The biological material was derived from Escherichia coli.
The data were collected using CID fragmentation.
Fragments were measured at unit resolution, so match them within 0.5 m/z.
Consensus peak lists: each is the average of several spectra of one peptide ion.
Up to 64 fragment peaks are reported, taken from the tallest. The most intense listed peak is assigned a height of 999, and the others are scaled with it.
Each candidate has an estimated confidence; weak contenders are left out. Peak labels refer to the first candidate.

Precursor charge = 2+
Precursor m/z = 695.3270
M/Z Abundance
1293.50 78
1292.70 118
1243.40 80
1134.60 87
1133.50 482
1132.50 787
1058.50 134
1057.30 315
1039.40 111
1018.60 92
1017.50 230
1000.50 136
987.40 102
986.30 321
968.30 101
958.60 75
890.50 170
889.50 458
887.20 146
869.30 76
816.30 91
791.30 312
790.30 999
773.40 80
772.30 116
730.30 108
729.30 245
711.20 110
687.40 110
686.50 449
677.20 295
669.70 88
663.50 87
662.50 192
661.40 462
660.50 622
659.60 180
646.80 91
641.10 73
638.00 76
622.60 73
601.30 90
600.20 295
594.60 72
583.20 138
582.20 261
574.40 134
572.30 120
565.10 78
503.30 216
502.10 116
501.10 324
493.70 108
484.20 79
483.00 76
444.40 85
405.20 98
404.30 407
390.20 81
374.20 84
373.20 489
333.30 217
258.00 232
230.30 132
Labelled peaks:
ion	m/z
y(7)	790.30
y(10)	1132.50
b(3)	373.20
y(10) isotope	1133.50
y(8)	889.50
p-H2O++	686.50
y(3)	404.30
b(4)	501.10
b(9)	986.30
b(10)	1057.30
y(7) isotope	791.30
b(5)	600.20
b(5)-H2O	582.20
b(6)	729.30
b(2)	258.00
y(9)	1017.50
y(2)	333.30
y(4)	503.30
y(8) isotope	890.50
b(8)	887.20
y(9)-NH3	1000.50
b(10) isotope	1058.50
y(5)	574.40
a(5)	572.30
y(11)	1292.70
b(4) isotope	502.10
y(7)-H2O	772.30
b(10)-H2O	1039.40
b(6)-H2O	711.20
b(6) isotope	730.30
b(9) isotope	987.40
b(9)-H2O	968.30
y(3) isotope	405.20
y(9) isotope	1018.60
b(7)	816.30
y(11)++	646.80
b(5) isotope	601.30
b(3) isotope	374.20
b(11)	1243.40
b(4)-NH3	484.20
y(11) isotope	1293.50
b(4)-H2O	483.00
b(8)-H2O	869.30
y(11)-H2O++	638.00
Peptide candidates: {"PC[Carbamidomethyl]DQVESAVAWK": 0.99}
PTMs: carbamidomethylation on C2
Molecular formula: C60H92N16O20S
Matched intensity: 76%
Taxon: Escherichia coli
Residues the ladder does not order: none